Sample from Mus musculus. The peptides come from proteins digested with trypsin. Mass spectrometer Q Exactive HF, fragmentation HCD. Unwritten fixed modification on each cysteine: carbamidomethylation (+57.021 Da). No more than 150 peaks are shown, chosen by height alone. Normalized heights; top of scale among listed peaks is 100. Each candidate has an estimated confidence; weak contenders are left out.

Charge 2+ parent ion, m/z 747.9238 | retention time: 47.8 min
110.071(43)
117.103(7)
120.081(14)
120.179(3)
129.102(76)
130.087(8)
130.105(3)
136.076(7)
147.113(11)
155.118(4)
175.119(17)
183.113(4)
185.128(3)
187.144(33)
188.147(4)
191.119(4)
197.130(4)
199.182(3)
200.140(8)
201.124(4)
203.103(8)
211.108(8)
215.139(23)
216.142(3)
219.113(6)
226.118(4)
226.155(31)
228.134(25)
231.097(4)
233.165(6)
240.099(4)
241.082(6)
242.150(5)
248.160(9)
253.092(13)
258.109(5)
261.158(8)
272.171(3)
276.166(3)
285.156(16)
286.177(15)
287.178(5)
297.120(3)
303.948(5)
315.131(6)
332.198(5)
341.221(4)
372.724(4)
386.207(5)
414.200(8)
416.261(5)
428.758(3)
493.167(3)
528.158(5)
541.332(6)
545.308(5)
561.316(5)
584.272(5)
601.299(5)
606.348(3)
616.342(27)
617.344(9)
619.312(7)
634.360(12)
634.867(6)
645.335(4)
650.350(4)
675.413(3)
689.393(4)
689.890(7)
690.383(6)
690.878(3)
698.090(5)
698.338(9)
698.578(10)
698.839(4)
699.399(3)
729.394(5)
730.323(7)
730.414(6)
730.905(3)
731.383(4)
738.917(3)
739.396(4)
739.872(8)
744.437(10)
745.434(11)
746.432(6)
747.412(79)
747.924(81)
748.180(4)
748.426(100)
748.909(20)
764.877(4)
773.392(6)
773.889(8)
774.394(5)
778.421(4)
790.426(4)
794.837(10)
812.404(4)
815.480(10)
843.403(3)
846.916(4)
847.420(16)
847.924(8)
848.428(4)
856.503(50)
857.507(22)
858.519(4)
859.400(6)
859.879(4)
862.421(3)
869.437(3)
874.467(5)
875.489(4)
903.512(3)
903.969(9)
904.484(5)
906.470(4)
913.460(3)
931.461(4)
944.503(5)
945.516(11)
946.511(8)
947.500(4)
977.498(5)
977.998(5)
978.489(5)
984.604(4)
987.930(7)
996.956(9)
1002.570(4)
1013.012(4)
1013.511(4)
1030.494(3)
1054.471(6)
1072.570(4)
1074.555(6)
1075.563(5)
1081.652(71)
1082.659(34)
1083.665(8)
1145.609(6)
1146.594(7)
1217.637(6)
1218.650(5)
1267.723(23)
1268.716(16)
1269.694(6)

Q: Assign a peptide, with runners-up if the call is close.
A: VQGEPKPVVSWLR - 0.99

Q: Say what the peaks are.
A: y1 (175.12); y4 (561.32); y7 (856.50); y7^2 (428.76); y8 (984.60); y9 (1081.65); y9^2 (541.33); y11 (1267.72); y11^2 (634.36); b2 (228.13); b3 (285.16); b4 (414.20); y12-H2O^2 (689.39); y12-NH3^2 (689.89); b2-NH3 (211.11); a2 (200.14); a4 (386.21); parent-H2O^2 (738.92); parent^2 (747.92); VVS internal (286.18); QGE-H2O internal (297.12); QGE internal (315.13); VVS internal M+1 (287.18); y11^2 M+1 (634.87); parent^2 M+1 (748.43); y7 M+1 (857.51); y9 M+1 (1082.66); y9 M+2 (1083.67); y11 M+1 (1268.72)

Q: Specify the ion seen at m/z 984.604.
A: m/z 984.604, ion y8, the last 8 residues (KPVVSWLR), charge 1+.

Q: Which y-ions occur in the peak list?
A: y1, y4, y7, y8, y9 and y11.

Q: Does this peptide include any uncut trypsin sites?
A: No.